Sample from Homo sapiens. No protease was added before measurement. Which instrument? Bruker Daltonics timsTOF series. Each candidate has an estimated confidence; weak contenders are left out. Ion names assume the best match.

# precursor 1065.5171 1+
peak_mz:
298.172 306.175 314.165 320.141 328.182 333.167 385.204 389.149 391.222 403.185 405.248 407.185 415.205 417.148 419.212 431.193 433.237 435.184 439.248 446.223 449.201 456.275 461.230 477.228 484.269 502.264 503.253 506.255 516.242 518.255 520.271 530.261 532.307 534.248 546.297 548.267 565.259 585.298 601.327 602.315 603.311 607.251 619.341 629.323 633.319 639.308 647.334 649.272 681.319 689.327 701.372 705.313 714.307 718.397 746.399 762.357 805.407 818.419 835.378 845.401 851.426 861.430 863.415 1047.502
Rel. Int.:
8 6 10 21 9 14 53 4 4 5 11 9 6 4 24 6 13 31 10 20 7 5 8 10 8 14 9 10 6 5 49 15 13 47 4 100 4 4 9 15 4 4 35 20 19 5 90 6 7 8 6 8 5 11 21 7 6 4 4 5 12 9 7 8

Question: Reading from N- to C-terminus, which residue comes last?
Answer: Tryptophan (W)

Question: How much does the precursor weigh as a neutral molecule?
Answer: That works out to 1064.510 Da: (m/z − 1.00728) × 1.

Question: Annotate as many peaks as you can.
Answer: 314.165 -> int. VVD; 328.182 -> b3; 385.204 -> b4; 433.237 -> int. VIGY; 477.228 -> int. YVVD; 518.255 -> y4; 520.271 -> a5; 530.261 -> b5-H2O; 548.267 -> b5; 619.341 -> a6; 629.323 -> b6-H2O; 647.334 -> b6; 681.319 -> y5; 718.397 -> a7; 746.399 -> b7; 851.426 -> y7; 861.430 -> b8; 1047.502 -> p-H2O

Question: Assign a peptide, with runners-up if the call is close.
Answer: DVIGYVVDW (0.99)

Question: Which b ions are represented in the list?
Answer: b3, b4, b5, b6, b7 and b8.

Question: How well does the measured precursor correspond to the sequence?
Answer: The deviation from the calculated m/z of 1065.5251 is -7.5 ppm.